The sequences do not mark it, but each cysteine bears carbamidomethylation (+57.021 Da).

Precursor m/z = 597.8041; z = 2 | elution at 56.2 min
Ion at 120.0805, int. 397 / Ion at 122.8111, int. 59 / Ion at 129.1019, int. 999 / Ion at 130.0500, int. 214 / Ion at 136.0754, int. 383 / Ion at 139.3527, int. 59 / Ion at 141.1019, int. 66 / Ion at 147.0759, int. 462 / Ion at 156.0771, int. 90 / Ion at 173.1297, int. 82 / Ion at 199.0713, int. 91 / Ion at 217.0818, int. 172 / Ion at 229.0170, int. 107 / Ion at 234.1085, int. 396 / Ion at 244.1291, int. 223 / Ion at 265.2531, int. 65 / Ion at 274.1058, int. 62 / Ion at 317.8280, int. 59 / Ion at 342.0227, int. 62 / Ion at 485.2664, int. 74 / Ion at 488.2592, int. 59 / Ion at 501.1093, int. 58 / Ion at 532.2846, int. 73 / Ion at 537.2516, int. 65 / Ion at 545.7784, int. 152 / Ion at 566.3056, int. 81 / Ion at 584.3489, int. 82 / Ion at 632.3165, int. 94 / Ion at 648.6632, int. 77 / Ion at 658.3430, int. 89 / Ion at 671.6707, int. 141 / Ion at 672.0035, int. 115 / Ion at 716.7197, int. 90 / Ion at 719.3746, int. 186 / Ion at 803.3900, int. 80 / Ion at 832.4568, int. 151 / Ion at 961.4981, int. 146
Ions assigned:
- y1, 147.0759
- y2, 234.1085
- b4, 485.2664
- b6, 719.3746
- b7, 832.4568
- b8, 961.4981
- y1-NH3, 130.0500
- y2-NH3, 217.0818
- imm(F), 120.0805
Best hit: KELNSFLESQ (95%)
PTMs: none | Elemental formula: C52H83N13O19 | Calculated monoisotopic mass: 1193.5928 Da | Error: +0.7 ppm | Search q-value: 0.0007 | Neutral mass: 1193.594 Da

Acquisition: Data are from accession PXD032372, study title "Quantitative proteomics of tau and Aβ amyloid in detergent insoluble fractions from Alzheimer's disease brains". Source organism: Homo sapiens. Sarkosyl-insoluble pellets from frontal cortex of Alzheimer's disease brains were analysed by quantitative proteomics to measure amyloid-beta and tau peptides and their modifications. All runs are from AD brains; there is no control group. Sample details: material: frontal cortex; clinical group: Alzheimer's disease. Proteolytic enzyme: Lys-N. These are HCD spectra acquired on Orbitrap Eclipse.